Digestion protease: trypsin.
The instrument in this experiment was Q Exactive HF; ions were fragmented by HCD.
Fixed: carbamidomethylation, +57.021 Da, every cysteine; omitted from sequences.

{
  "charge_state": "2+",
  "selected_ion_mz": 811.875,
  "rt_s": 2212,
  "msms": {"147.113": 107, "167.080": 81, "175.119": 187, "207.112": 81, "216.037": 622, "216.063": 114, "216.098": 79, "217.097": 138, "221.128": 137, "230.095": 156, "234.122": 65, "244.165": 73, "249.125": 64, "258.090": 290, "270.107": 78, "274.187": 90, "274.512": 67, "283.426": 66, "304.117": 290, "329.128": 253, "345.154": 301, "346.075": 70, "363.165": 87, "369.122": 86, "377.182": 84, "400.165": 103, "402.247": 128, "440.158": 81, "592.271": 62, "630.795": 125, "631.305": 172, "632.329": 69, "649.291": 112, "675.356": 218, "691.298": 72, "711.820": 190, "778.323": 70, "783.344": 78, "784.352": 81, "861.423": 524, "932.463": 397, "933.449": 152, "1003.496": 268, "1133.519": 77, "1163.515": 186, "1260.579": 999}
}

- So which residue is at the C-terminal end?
  Arginine (R)

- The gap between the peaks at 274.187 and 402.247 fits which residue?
  Gap: 128.060 | Match: glutamine (Q) | Residue mass: 128.059

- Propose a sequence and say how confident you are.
  - FSQPCAAGECLQVR | 99%

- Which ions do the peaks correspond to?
  175.119 is y1, 207.112 is a2, 216.098 is internal-SQ, 217.097 is b2-H2O, 230.095 is internal-PC-CO, 258.090 is internal-PC, 274.187 is y2, 329.128 is internal-PCA, 345.154 is b3-H2O, 363.165 is b3, 400.165 is internal-PCAA, 402.247 is y3, 630.795 is y11^2, 675.356 is y5, 861.423 is y7, 932.463 is y8, 1003.496 is y9, 1163.515 is y10, 1260.579 is y11